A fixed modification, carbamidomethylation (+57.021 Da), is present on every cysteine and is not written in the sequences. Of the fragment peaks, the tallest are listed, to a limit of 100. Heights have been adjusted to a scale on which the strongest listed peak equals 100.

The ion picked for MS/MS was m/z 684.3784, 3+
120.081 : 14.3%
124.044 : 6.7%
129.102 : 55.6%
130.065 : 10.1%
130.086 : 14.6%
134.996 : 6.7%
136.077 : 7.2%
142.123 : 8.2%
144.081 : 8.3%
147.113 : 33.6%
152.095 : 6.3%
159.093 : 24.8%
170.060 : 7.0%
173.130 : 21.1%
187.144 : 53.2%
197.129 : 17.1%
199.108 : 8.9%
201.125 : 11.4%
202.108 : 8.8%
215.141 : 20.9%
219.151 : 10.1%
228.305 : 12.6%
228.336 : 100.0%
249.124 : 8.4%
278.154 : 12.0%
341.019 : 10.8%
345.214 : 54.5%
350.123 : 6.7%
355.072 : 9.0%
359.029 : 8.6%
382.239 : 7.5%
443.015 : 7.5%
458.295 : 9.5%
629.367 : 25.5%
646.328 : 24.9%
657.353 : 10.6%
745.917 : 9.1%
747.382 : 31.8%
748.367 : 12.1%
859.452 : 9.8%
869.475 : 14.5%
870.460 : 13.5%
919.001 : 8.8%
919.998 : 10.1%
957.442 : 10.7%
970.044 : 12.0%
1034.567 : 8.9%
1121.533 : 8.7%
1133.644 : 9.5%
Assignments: 147.11 (y1), 278.15 (y2), 1034.57 (y9), 1133.64 (y10), 869.48 (y15^2), 919.00 (y16^2), 215.14 (b2), 129.10 (y1-H2O), 130.09 (y1-NH3), 197.13 (b2-H2O), 187.14 (a2), 120.08 (immonium F)
Leading candidate: ITVTFNNKVEDGKTLIMK, 0.90
Formula: C91H155N23O28S | Precursor mass error: +0.1 ppm | Explained intensity: 32% | Bond coverage: 6 of 17 | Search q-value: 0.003 | Taxon: Kingella kingae | Measured neutral mass: 2050.113 Da | Order not shown by the fragments: I1-T2, T4-K8, E10-I16

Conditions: Derived from Kingella kingae PYKK081. The peptides come from proteins digested with trypsin. Tandem mass spectra were obtained on Orbitrap Exploris 480.